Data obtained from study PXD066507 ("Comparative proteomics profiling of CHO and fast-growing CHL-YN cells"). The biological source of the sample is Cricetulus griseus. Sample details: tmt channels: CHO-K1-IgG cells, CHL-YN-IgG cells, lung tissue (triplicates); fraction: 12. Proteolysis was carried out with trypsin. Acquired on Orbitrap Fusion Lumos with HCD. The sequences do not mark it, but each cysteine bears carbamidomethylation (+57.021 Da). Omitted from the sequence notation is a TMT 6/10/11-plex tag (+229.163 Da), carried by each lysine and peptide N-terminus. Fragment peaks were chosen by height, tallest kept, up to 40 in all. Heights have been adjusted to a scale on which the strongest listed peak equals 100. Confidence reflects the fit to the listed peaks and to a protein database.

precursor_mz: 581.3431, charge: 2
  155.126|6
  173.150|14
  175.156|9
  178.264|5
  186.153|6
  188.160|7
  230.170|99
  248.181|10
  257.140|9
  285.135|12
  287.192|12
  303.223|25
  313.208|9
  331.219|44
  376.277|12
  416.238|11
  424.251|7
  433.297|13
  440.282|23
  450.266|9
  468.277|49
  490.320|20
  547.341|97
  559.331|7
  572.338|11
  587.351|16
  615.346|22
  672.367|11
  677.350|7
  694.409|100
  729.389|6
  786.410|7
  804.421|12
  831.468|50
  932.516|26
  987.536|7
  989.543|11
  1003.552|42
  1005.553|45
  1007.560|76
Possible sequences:
  THFGGGK [0.99]
Modified residues: only the fixed ones
Monoisotopic mass: 1160.6708 Da
Error: +0.7 ppm
Share of listed intensity explained: 67%
Bond coverage: 6 of 6
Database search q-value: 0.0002
Precursor neutral mass: 1160.672 Da
Order taken from the database: none
Assigned peaks: 376.277 [y1]; 433.297 [y2]; 490.320 [y3]; 547.341 [y4]; 694.409 [y5]; 831.468 [y6]; 416.238 [y6²⁺]; 331.219 [b1]; 468.277 [b2]; 615.346 [b3]; 672.367 [b4]; 729.389 [b5]; 786.410 [b6]; 450.266 [b2-H2O]; 303.223 [a1]; 440.282 [a2]; 587.351 [a3]; 572.338 [precursor-H2O²⁺]; 257.140 [internal HF-CO]; 285.135 [internal HF]; 230.170 [tag ion]